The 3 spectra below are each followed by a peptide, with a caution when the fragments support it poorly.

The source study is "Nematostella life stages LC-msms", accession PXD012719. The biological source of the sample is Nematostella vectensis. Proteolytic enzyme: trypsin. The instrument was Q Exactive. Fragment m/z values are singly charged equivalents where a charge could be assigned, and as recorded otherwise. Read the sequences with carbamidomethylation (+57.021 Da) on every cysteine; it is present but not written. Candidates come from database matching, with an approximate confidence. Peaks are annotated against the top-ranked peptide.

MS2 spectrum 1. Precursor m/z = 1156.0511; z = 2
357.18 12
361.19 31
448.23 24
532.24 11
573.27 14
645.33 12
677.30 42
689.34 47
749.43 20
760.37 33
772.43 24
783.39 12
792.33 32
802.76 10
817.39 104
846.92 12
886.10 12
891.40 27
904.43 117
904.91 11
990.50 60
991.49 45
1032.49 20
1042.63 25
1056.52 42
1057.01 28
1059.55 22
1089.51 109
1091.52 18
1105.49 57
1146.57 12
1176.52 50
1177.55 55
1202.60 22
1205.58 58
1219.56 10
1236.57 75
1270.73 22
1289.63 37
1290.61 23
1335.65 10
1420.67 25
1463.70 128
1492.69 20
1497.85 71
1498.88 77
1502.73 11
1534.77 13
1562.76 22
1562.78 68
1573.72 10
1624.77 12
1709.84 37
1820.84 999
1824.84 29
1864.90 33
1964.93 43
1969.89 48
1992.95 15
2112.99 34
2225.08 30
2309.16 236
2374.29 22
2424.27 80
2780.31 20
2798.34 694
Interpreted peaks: none made
Top hit: no peptide assigned

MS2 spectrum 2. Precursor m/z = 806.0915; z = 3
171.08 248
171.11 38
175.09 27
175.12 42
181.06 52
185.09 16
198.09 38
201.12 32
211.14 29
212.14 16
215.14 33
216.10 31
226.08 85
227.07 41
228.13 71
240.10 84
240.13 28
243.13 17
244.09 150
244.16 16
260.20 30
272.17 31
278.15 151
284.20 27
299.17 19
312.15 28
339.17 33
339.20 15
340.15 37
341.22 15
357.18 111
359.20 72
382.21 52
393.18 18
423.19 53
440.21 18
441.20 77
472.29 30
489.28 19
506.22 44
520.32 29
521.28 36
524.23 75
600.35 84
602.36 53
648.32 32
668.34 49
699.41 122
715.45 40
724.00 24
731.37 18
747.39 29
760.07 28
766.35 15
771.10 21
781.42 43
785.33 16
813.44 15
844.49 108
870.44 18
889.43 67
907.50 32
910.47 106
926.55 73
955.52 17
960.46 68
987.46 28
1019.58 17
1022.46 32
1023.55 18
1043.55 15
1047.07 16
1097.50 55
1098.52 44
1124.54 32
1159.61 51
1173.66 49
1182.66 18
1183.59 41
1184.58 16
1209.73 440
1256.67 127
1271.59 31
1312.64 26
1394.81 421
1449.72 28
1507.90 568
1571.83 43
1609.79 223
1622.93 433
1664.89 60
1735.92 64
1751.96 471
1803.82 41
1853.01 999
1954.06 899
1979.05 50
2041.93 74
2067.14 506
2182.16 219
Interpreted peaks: none made
Top hit: no confident match

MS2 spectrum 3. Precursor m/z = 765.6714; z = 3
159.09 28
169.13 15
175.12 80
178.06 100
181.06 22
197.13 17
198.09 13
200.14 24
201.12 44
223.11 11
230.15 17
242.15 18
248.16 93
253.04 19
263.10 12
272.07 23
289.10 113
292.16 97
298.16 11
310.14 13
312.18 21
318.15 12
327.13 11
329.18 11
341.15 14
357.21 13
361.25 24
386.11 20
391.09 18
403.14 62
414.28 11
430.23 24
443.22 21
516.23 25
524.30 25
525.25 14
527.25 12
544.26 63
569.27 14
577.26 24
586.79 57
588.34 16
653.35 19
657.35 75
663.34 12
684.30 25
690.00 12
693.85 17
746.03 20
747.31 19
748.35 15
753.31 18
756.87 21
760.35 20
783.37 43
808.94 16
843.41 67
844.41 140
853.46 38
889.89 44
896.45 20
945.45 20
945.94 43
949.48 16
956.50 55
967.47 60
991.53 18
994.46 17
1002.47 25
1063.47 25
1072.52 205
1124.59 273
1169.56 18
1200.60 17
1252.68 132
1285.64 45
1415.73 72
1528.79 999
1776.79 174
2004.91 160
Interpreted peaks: none made
Top hit: no reliable match